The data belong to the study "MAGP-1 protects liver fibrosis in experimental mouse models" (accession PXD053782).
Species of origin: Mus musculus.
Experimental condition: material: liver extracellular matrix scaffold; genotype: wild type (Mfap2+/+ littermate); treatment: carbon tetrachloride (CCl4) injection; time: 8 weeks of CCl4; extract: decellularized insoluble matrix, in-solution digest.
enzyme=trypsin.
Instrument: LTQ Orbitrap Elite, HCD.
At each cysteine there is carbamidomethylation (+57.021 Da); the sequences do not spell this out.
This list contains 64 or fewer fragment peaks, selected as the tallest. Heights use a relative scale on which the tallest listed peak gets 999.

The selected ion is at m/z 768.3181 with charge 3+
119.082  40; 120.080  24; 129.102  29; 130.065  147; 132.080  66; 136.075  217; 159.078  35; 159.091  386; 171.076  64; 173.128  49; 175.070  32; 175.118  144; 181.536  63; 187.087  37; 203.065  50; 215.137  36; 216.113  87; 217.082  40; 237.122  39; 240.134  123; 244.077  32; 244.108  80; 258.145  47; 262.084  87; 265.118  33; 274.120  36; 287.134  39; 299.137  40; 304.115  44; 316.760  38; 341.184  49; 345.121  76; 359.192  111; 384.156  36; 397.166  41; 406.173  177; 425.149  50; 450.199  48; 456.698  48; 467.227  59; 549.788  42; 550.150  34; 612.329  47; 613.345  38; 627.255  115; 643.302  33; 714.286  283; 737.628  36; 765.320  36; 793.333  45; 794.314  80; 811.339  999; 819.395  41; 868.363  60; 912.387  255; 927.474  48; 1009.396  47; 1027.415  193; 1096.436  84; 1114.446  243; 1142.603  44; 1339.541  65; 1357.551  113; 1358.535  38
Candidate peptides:
* GSITCTYYGWSDTPSCYER: 99%
Modifications: only the fixed ones | Mass error: +0.8 ppm | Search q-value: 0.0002 | From protein: Complement factor H (Cfh, P06909) | Protein's organism: Mus musculus | Precursor neutral mass: 2301.932 Da | Residues whose order the peaks leave open: G1-I3, C5-Y8, G9-W10, Y17-E18
Annotation:
119.082  40 n/a; 120.080  24 n/a; 129.102  29 n/a; 130.065  147 n/a; 132.080  66 n/a; 136.075  217 Imm-Y; 159.078  35 n/a; 159.091  386 Imm-W; 171.076  64 n/a; 173.128  49 n/a; 175.070  32 SD-CO internal; 175.118  144 y1+; 181.536  63 n/a; 187.087  37 n/a; 203.065  50 SD internal; 215.137  36 IT internal; 216.113  87 GW-CO internal; 217.082  40 DT internal; 237.122  39 TY-CO internal; 240.134  123 b3-H2O+; 244.077  32 TC-H2O internal; 244.108  80 GW internal; 258.145  47 b3+; 262.084  87 TC internal; 265.118  33 TY internal; 274.120  36 WS internal; 287.134  39 y2-NH3+; 299.137  40 n/a; 304.115  44 SDT internal; 316.760  38 n/a; 341.184  49 b4-H2O+; 345.121  76 PSC internal; 359.192  111 b4+; 384.156  36 YYG internal; 397.166  41 y6-H2O++; 406.173  177 y6++; 425.149  50 CTY internal; 450.199  48 y3-NH3+; 456.698  48 y7++; 467.227  59 y3+; 549.788  42 n/a; 550.150  34 n/a; 612.329  47 n/a; 613.345  38 n/a; 627.255  115 y4+; 643.302  33 n/a; 714.286  283 y5+; 737.628  36 n/a; 765.320  36 b7-H2O+; 793.333  45 y6-H2O+; 794.314  80 y6-NH3+; 811.339  999 y6+; 819.395  41 n/a; 868.363  60 n/a; 912.387  255 y7+; 927.474  48 n/a; 1009.396  47 y8-H2O+; 1027.415  193 y8+; 1096.436  84 y9-H2O+; 1114.446  243 y9+; 1142.603  44 n/a; 1339.541  65 y11-H2O+; 1357.551  113 y11+; 1358.535  38 n/a